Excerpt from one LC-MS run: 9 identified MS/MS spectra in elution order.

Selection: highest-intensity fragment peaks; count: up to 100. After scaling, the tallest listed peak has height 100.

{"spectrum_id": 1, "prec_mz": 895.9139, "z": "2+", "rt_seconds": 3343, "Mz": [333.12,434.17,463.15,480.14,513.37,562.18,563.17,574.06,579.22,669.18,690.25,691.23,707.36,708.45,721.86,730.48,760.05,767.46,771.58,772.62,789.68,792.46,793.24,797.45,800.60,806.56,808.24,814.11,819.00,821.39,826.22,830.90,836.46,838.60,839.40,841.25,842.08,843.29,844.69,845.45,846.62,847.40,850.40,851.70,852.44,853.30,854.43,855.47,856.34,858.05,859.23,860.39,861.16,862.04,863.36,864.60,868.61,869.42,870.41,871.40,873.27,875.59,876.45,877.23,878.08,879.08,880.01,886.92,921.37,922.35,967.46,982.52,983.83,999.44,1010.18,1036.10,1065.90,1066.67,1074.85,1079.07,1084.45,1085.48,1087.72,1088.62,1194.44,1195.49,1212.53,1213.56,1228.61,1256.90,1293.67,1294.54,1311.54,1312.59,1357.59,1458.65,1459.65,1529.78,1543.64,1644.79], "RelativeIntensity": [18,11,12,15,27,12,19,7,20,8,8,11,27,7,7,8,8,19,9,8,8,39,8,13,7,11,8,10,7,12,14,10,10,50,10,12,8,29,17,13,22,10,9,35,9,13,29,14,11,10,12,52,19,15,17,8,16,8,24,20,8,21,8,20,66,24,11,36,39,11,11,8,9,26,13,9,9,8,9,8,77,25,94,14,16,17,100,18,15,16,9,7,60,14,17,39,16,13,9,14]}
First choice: NFAFVQYETQEDATK
Confidence: 0.99
Modified residues: none; Explained intensity: 42%
Ion assignments: b3 (333.12), y4 (434.17), b4-NH3 (463.15), b4 (480.14), b5-NH3 (562.18), y5 (563.17), b5 (579.22), b6-NH3 (690.25), y6 (691.23), b6 (707.36), b6 isotope (708.45), y7 (792.46), b7-H2O (852.44), b7 (870.41), precursor-H2O(2+) (886.92), y8 (921.37), y8 isotope (922.35), b8 (999.44), y9 (1084.45), y9 isotope (1085.48), y10-NH3 (1195.49), y10 (1212.53), y10 isotope (1213.56), b10 (1228.61), y11 (1311.54), y11 isotope (1312.59), b11 (1357.59), y12 (1458.65), y12 isotope (1459.65), y13 (1529.78), b13 (1543.64), b14 (1644.79)

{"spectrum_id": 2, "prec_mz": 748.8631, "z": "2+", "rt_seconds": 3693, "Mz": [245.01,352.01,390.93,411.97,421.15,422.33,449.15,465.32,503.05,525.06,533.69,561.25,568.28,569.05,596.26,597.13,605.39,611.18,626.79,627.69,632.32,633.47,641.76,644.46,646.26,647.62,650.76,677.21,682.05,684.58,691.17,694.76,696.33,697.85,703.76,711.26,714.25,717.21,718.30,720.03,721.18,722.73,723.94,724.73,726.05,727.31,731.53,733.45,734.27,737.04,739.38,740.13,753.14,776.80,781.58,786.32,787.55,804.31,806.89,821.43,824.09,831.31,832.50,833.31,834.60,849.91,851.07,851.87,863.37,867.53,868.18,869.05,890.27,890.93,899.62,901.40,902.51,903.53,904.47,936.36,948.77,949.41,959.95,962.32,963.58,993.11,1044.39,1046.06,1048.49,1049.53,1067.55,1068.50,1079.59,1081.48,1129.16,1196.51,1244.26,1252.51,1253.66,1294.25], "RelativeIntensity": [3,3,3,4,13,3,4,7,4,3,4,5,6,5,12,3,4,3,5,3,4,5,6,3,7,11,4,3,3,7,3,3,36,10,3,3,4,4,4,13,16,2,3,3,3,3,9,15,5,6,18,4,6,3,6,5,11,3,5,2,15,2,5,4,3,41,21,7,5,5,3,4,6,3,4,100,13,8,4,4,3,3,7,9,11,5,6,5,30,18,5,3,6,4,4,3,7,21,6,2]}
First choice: LMGFFPNESEVAR
Confidence: 0.99
Modified residues: none; Explained intensity: 32%
Ion assignments: b2 (245.01), a4 (421.15), b4 (449.15), y5 (561.25), a5 (568.28), b5 (596.26), b5 isotope (597.13), y7-H2O (786.32), y7 (804.31), y8 (901.40), y8 isotope (902.51), b8 (936.36), y9 (1048.49), y9 isotope (1049.53), y11 (1252.51), y11 isotope (1253.66)

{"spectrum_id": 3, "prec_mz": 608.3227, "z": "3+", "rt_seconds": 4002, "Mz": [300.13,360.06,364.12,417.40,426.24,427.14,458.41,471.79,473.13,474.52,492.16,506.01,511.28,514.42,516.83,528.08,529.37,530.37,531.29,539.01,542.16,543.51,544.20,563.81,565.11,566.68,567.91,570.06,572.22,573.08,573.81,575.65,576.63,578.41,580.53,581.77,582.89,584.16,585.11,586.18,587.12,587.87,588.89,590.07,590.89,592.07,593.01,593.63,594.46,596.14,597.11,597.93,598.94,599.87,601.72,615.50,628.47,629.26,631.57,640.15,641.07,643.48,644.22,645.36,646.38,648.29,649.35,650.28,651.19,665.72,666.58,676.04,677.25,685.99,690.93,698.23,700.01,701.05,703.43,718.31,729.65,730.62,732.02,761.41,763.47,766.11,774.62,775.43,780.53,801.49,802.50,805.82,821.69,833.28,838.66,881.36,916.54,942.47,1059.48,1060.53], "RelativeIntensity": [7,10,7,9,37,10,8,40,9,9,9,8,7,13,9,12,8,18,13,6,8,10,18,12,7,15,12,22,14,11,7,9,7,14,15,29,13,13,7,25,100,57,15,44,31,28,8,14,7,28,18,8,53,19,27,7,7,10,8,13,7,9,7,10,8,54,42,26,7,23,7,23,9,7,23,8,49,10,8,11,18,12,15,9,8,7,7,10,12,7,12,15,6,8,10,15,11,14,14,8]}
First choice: QVGVGGYGYPAMVALNVK
Confidence: 0.90
Modified residues: none; Explained intensity: 11%
Ion assignments: y9(2+) (471.79), y4 (473.13), y5 (544.20), y11(2+) or b12-H2O(2+) (581.77), y6 (643.48), b7-NH3 (644.22), b14(2+) (676.04), b8 (718.31), y7 (774.62), b9 (881.36), y9 (942.47)

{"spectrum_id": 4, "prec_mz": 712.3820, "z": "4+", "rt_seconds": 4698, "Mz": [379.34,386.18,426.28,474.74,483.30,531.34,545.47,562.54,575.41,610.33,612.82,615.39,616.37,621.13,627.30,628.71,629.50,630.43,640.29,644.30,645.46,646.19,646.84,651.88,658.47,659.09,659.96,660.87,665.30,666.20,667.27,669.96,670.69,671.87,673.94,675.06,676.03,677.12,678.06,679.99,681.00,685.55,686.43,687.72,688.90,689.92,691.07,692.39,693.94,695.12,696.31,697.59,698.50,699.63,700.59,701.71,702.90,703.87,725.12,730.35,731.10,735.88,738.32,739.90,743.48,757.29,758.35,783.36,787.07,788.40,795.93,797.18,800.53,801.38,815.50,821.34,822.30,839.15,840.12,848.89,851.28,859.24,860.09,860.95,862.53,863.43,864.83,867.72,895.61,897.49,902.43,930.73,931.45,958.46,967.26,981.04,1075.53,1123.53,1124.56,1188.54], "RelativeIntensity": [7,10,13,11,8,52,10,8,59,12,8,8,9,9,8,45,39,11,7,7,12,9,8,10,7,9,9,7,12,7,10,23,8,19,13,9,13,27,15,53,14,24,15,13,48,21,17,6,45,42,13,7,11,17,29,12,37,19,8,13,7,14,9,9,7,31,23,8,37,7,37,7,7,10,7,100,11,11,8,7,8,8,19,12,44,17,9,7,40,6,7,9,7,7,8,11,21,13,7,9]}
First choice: SNALPPPDFALPGVTIPPPLADHVEPGK
Confidence: 0.90
Modified residues: none; Explained intensity: 26%
Ion assignments: b4 (386.18), b5 (483.30), y17(3+) (575.41), b14-H2O(2+) or y20-H2O(3+) (679.99), b14(2+) (688.90), y14(2+) (735.88), b16-H2O(2+) (787.07), b16(2+) (795.93), y24(3+) (821.34), y17(2+) (862.53), b11 (1123.53), b11 isotope (1124.56)

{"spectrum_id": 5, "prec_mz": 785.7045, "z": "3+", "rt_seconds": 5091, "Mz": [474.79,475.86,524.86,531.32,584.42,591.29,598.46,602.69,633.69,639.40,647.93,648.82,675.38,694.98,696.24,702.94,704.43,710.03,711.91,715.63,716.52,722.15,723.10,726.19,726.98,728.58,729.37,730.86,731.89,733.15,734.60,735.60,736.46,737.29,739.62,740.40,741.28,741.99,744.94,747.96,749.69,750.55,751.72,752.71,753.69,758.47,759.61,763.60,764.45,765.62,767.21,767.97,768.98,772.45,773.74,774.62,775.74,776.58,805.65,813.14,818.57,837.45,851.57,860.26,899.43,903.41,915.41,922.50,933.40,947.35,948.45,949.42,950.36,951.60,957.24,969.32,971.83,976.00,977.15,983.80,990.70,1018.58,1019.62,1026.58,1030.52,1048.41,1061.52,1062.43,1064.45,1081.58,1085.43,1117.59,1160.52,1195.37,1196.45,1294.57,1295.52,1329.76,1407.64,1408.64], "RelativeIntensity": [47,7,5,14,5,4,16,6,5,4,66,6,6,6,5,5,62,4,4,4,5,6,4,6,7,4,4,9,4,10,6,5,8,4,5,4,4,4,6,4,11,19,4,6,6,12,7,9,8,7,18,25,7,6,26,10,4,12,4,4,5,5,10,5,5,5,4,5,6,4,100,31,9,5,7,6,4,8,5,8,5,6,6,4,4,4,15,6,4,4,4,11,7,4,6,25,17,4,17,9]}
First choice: FLQMSDDNPFVIPEMDSTLR
Confidence: 0.99
Modified residues: none; Explained intensity: 46%
Ion assignments: y8(2+) (474.79), y9(2+) (531.32), y5 (591.29), b10(2+) (598.46), b11(2+) (647.93), y12(2+) (702.94), b12(2+) (704.43), y7 (851.57), b8-H2O (933.40), y8 (948.45), y8 isotope (949.42), b9 (1048.41), y9 (1061.52), y9 isotope (1062.43), y10 (1160.52), b11 (1294.57), b11 isotope (1295.52), b12 (1407.64), b12 isotope (1408.64)

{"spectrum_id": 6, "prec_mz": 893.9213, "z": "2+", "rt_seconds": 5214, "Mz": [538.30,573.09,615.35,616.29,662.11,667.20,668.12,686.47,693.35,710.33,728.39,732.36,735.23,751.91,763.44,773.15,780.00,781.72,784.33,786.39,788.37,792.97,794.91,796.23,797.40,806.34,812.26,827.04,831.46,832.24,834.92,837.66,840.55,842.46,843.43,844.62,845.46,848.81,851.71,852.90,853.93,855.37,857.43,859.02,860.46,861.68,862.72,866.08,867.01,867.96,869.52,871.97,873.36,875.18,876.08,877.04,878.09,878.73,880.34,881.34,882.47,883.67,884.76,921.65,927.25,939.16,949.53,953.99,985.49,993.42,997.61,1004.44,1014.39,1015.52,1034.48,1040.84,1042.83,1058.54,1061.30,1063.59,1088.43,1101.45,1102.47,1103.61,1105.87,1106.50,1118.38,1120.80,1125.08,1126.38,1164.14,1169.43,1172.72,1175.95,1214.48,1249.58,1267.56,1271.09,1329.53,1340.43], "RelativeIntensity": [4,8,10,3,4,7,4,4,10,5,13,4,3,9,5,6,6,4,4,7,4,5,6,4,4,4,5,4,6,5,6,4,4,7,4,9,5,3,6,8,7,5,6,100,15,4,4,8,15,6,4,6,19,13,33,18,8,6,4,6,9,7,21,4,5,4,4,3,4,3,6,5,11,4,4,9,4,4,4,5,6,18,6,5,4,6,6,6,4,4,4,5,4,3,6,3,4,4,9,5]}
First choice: ISQEDISSFLEEFDK
Confidence: 0.99
Modified residues: none; Explained intensity: 14%
Ion assignments: b5 (573.09), y5 (667.20), y5 isotope (668.12), b8 (860.46), precursor-H2O(2+) (884.76), y8 (1014.39), y8 isotope (1015.52), y9 (1101.45), y10 (1214.48), b11 (1249.58), y11 (1329.53)

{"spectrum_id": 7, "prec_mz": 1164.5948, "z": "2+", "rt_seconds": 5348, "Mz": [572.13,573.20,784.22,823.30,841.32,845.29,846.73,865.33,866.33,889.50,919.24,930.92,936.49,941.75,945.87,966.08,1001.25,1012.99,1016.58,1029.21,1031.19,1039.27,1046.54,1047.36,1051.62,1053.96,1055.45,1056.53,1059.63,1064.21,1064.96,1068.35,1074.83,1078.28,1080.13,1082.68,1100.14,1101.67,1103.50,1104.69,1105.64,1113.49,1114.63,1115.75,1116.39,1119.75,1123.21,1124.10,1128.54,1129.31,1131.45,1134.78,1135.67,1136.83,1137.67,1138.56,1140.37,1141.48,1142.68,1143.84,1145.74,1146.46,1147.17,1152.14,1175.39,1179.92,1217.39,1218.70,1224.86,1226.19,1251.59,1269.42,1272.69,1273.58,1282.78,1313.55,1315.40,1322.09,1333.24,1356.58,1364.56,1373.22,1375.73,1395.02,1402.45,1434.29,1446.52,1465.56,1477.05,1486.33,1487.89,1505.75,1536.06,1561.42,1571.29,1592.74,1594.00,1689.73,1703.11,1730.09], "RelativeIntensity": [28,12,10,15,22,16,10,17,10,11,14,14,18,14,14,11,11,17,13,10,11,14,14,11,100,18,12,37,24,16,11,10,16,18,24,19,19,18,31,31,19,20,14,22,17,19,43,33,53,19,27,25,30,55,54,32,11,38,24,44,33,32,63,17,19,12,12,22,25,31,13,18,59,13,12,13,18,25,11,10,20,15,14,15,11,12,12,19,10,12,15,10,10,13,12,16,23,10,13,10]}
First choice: DLEAGLIENTPAPAIAIDYWR
Confidence: 0.90
Modified residues: none; Explained intensity: 12%
Ion assignments: b8 (841.32), y7 (936.49), b10 (1056.53), b11-H2O (1135.67), b12 (1224.86), y11 (1272.69), y11 isotope (1273.58), b14-NH3 (1375.73), y13 (1487.89), b15 (1505.75), y15 (1730.09)

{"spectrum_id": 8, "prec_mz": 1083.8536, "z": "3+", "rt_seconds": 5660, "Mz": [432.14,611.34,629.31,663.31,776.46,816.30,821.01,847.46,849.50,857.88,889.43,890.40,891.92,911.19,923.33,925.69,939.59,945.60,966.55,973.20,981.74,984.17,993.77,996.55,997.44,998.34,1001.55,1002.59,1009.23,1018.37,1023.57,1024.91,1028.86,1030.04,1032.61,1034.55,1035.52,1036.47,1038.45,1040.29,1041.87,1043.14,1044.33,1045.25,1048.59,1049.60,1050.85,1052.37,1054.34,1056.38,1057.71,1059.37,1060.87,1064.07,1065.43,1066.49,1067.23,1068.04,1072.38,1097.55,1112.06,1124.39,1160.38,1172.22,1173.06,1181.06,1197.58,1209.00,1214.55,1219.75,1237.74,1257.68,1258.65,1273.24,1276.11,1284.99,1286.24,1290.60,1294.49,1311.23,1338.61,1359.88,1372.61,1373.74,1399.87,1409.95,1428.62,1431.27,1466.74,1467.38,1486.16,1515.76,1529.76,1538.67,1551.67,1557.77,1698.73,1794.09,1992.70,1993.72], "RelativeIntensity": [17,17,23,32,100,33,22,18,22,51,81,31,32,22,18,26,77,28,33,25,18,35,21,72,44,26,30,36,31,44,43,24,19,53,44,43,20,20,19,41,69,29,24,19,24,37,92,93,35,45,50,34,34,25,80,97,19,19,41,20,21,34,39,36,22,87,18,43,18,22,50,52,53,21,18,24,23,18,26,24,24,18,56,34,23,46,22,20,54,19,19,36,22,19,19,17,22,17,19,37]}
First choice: FDLRPGASSNDDYLYYDPASIIIC[Carbamidomethyl]AIGSR
Confidence: 0.99
Modified residues: carbamidomethylation on C24; Explained intensity: 31%
Ion assignments: y4 (432.14), b5-H2O (611.34), b5 (629.31), y6 (663.31), y7 or b14(2+) (776.46), b15(2+) (857.88), y8 (889.43), y8 isotope (890.40), b16(2+) (939.59), y27(3+) or b17(2+) (996.55), y9 (1002.59), b18-H2O(2+) or y18-H2O(2+) (1036.47), b20(2+) (1124.39), b21(2+) (1181.06), b22(2+) (1237.74), y12 (1257.68), b23(2+) (1294.49), y24(2+) (1311.23), y25(2+) (1359.88), y13 (1372.61), y13 isotope (1373.74), b25(2+) (1409.95), y26-H2O(2+) (1428.62), b28(2+) (1538.67), b14 or y28(2+) (1551.67), y15 (1698.73), b17 (1992.70)

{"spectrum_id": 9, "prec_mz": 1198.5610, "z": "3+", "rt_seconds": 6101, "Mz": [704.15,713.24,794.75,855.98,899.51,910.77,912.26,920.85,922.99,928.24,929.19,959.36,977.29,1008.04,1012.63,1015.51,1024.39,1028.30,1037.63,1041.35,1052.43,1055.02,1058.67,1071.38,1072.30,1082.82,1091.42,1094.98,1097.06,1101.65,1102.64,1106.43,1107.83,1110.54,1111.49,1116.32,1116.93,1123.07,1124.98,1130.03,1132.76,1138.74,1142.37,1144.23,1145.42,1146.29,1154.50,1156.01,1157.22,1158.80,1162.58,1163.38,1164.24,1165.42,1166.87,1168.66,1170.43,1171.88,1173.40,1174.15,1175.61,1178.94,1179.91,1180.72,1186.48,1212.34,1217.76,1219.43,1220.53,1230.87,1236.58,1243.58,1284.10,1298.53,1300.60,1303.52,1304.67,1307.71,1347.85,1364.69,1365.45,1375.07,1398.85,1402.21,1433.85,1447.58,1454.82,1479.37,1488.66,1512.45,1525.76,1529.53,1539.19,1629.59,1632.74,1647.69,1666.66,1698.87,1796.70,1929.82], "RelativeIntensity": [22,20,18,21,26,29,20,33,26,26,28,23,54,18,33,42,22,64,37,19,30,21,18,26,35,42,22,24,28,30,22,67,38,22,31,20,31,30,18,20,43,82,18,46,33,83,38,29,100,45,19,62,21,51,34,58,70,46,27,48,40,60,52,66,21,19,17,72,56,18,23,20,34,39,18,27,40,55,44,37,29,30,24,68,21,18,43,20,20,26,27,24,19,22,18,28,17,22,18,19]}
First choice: SEILQNLTEFQFSC[Carbamidomethyl]VMYNAVLENAC[Carbamidomethyl]SELGAR
Confidence: 0.90
Modified residues: carbamidomethylation on C14 and carbamidomethylation on C25; Explained intensity: 25%
Ion assignments: y16(2+) or b8 (899.51), y9-H2O (959.36), y9 (977.29), b9 (1028.30), y19(2+) (1072.30), y10 (1106.43), b19(2+) (1138.74), y20(2+) (1146.29), b10 (1175.61), b20-H2O(2+) (1178.94), y11 (1219.43), y11 isotope (1220.53), b11 (1303.52), y23(2+) (1347.85), y24(2+) (1398.85), y26(2+) (1512.45), y28(2+) (1632.74), y15 (1666.66), b15 (1796.70)

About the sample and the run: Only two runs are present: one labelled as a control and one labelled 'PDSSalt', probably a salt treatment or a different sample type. The peptides come from proteins digested with trypsin. The data were collected using CID fragmentation. Fragment masses are of low resolution, good to about 0.5 m/z.